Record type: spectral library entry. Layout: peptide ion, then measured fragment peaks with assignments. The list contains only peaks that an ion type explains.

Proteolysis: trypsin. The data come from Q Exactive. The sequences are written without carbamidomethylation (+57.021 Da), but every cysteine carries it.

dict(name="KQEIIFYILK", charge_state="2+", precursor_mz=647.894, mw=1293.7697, ms2={101.072: (35, "immonium Q"), 101.108: (32, "a1+"), 102.055: (183, "immonium E"), 120.081: (883, "immonium F"), 129.103: (1000, "y1-H2O+"), 130.086: (259, "y1-NH3+"), 136.076: (746, "immonium Y"), 147.113: (427, "y1+"), 199.181: (58, "internal II-CO"), 215.139: (110, "internal EI-CO"), 227.175: (35, "internal II"), 233.165: (166, "internal IF-CO"), 239.150: (43, "b2-H2O+"), 240.134: (75, "b2-NH3+"), 243.132: (43, "internal EI"), 257.161: (34, "b2+"), 258.111: (32, "internal QE"), 260.197: (200, "y2+"), 261.161: (86, "internal IF"), 283.144: (52, "internal FY-CO"), 311.137: (55, "internal FY"), 356.216: (39, "internal EII"), 373.279: (62, "y3+"), 424.222: (85, "internal IFY"), 503.290: (56, "internal EIIF"), 612.371: (49, "b5+"), 683.417: (44, "y5+"), 759.434: (82, "b6+"), 922.492: (50, "b7+")})
Posterior probability: 0.99